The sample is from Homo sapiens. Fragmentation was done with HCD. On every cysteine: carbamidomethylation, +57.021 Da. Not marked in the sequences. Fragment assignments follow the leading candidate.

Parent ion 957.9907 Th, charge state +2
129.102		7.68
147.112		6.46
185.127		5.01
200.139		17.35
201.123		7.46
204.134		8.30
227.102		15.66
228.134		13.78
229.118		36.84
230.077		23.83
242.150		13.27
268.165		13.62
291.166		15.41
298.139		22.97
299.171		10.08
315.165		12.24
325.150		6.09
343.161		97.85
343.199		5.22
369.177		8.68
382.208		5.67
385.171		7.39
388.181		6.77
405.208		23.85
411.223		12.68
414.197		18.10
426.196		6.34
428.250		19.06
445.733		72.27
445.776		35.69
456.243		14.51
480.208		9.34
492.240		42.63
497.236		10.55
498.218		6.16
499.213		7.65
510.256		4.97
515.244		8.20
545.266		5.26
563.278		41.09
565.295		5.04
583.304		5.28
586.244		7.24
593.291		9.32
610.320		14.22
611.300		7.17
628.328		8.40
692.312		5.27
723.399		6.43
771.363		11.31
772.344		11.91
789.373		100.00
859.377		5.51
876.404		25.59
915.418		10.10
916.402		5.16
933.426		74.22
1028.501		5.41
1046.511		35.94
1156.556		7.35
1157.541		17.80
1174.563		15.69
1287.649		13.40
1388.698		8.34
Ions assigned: 147.112 [y1 +K], 204.134 [y2 +G], 291.166 [y3 +S], 405.208 [y4 +N], 492.240 [y5 +S], 563.278 [y6 +A], 692.312 [y7 +E], 789.373 [y8 +P], 876.404 [y9 +S], 933.426 [y10 +G], 1046.511 [y11 +L], 1174.563 [y12 +Q], 1287.649 [y13 +L], 1388.698 [y14 +T], 229.118 [b2 +ID], 343.161 [b3 +N], 456.243 [b4 +I], 628.328 [b6 +AT], 129.102 [y1-H2O], 388.181 [y4-NH3], 545.266 [y6-H2O], 771.363 [y8-H2O], 772.344 [y8-NH3], 859.377 [y9-NH3], 915.418 [y10-H2O], 916.402 [y10-NH3], 1028.501 [y11-H2O], 515.244 [y11-NH3^2], 1156.556 [y12-H2O], 1157.541 [y12-NH3], 325.150 [b3-H2O], 510.256 [b5-NH3], 610.320 [b6-H2O], 611.300 [b6-NH3], 723.399 [b7-H2O], 201.123 [a2], 315.165 [a3], 428.250 [a4], 185.127 [internal-IA], 200.139 [internal-NI-CO], 227.102 [internal-PE], 228.134 [internal-NI], 230.077 [internal-DN], 242.150 [internal-LQ], 298.139 [internal-PEA], 299.171 [internal-NIA], 343.199 [internal-TLQ], 385.171 [internal-SPEA], 414.197 [internal-DNIA], 499.213 [internal-PEASN], 586.244 [internal-PEASNS]
Peptide matches:
  IDNIATLQLGSPEASNSGK 0.99
Mods: none; Chemical formula: C80H135N23O31; Mass error: -1.4 ppm; Matched intensity: 82%; Bonds covered: 17 of 18; Organism: Homo sapiens; Stretches of unproven order: I1-D2